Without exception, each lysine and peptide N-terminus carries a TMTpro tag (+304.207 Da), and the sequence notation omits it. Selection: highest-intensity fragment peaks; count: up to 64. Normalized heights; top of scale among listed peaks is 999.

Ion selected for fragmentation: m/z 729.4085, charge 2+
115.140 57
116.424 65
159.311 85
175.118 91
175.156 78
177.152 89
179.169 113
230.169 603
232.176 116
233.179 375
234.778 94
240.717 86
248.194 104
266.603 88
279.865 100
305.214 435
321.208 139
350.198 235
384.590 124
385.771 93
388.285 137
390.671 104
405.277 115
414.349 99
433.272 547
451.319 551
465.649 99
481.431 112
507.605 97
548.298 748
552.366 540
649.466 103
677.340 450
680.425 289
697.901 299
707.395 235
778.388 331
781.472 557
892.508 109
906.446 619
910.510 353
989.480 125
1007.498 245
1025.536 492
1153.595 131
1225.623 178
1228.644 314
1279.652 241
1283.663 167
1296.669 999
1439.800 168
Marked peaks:
451.319 y1 +K
552.366 y2 +T
680.425 y3 +Q
781.472 y4 +T
910.510 y5 +E
1025.536 y6 +D
433.272 b1 +Q
548.298 b2 +D
677.340 b3 +E
778.388 b4 +T
906.446 b5 +Q
1007.498 b6 +T
892.508 y5-18
989.480 b6-18
405.277 a1
305.214 intact tag
Rank 1: QDETQTK (99%)
Modifications: only the fixed ones; Error: +0.4 ppm; Matched intensity: 51%; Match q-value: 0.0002; From protein: Catenin alpha-1 (Ctnna1, P26231); Protein positions: 875-881; Protein's organism: Mus musculus

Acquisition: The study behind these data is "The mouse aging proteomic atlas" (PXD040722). Derived from Mus musculus. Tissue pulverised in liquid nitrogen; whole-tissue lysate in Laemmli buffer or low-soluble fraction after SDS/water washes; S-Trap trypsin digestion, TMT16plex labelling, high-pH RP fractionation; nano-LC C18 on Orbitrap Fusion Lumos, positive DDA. Sample details: strain: C57BL/6J; genotype: wild type; mixed in run: ages 6, 15, 24 and 30 months. Digestion: trypsin. Spectra were acquired on Orbitrap Fusion Lumos.